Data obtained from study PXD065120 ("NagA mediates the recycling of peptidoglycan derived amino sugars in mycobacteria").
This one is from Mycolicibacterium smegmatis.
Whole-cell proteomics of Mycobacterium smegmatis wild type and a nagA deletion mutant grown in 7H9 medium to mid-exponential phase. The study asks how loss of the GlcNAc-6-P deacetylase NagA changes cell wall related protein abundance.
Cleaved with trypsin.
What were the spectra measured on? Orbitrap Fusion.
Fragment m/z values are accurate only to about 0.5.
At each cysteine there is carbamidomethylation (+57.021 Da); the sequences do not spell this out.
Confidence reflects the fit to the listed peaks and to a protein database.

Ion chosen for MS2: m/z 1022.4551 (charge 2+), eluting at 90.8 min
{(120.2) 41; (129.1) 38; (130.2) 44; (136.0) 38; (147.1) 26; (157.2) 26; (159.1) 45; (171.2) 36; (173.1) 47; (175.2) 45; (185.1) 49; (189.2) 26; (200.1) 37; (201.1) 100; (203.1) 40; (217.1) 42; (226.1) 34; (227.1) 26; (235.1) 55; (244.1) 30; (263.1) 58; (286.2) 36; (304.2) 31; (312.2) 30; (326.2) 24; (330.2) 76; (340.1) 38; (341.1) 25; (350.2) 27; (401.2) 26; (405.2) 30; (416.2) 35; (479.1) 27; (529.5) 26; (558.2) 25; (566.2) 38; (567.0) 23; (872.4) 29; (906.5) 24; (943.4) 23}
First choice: AEEIDKWADLTTSTDFDS
Est. probability: 90%
Close rivals: nothing close
Mods: none; Precursor mass error: -0.0 ppm; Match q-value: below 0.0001; Source protein: Short chain dehydrogenase (MSMEG_2026, A0QU00); Residues whose order the peaks leave open: A1-E2, I4-D5, K6-W7, D9-S18
Fragment annotation:
201.1  b2
330.2  b3
558.2  b5
872.4  b7
943.4  b8
350.2  y3-H2O
312.2  b3-H2O
173.1  a2
120.2  imm F
159.1  imm W